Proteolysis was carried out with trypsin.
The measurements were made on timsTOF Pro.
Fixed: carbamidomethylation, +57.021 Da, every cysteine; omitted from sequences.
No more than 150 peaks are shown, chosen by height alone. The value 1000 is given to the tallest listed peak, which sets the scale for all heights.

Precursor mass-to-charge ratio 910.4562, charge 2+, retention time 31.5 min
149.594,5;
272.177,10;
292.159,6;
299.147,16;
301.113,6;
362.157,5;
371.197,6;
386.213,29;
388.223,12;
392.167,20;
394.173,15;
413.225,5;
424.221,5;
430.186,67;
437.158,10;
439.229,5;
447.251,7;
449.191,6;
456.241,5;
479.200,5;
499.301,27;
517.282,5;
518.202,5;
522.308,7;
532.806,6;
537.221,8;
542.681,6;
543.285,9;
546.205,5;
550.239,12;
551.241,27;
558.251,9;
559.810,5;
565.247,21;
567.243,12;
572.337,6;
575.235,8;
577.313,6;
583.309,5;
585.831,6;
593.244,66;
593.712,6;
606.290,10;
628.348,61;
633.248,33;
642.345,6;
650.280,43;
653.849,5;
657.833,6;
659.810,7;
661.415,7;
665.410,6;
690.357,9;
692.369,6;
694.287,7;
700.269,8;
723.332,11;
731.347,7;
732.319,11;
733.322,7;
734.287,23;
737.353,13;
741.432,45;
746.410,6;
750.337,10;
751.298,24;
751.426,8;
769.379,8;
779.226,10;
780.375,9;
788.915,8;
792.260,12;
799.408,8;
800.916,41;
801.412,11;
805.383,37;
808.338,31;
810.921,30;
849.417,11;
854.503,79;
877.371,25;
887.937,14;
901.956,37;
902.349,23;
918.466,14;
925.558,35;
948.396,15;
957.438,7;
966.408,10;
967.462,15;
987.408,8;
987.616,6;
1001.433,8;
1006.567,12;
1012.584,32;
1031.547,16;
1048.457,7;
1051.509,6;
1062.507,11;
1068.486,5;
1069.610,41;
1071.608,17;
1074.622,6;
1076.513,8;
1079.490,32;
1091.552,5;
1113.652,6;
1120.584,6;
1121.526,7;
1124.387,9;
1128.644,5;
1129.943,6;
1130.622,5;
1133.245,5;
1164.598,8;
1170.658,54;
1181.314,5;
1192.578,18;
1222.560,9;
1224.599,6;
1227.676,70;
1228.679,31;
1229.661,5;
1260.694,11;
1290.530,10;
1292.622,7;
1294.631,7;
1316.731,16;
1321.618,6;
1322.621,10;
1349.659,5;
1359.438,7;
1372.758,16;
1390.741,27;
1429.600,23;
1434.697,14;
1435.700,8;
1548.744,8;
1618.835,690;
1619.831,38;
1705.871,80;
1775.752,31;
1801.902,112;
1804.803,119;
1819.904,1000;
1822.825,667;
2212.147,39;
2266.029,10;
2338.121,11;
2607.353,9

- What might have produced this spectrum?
    NSPMYGTGSAILELNPR, secure

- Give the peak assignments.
  272.177	y2
386.213	y3
499.301	y4
628.348	y5
741.432	y6
854.503	y7
925.558	y8
1012.584	y9
1069.610	y10
1170.658	y11
585.831	y11^2
1227.676	y12
1390.741	y13
1618.835	y15
1705.871	y16
593.244	b5
808.338	b8
966.408	b10
1079.490	b11
1192.578	b12
1321.618	b13
1434.697	b14
1548.744	b15
577.313	y11-NH3^2
800.916	y15-H2O^2
575.235	b5-H2O
633.248	b6-NH3
734.287	b7-NH3
948.396	b10-H2O
565.247	a5
901.956	p-NH3^2
1819.904	p
392.167	PMY internal
449.191	PMYG internal
479.200	SPMY internal
550.239	PMYGT internal
801.412	y15-H2O^2+i
1228.679	y12+i
1322.621	b13+i
1435.700	b14+i
1619.831	y15+i

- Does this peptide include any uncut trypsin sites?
  No missed cleavages.